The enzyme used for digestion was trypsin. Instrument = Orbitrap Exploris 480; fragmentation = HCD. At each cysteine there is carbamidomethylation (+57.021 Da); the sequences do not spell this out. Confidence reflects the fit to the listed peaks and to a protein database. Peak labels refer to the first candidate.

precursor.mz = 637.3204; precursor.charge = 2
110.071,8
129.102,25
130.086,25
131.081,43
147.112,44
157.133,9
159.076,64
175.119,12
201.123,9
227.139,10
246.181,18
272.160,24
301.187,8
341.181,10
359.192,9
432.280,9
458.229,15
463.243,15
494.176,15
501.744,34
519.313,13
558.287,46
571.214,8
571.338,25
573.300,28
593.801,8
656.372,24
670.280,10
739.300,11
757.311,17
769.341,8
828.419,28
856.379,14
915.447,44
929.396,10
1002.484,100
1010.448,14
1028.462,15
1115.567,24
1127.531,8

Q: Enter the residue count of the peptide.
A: Its length is 13 residues.

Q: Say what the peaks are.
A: {"147.11": "y1 +K", "246.18": "y2 +V", "432.28": "y4 +SV", "519.31": "y5 +S", "656.37": "y6 +H", "828.42": "y8 +GD", "915.45": "y9 +S", "458.23": "y9++", "1002.48": "y10 +S", "501.74": "y10++", "1115.57": "y11 +L", "558.29": "y11++", "593.80": "y12++ +A", "159.08": "b2 +SA", "272.16": "b3 +L", "359.19": "b4 +S", "929.40": "b10", "1028.46": "b11 +V", "1127.53": "b12 +V", "129.10": "y1-H2O", "130.09": "y1-NH3", "341.18": "b4-H2O", "1010.45": "b11-H2O", "131.08": "a2", "201.12": "internal LS", "110.07": "imm H"}

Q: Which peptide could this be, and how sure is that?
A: SALSSGDHSSVVK
Certainty: firm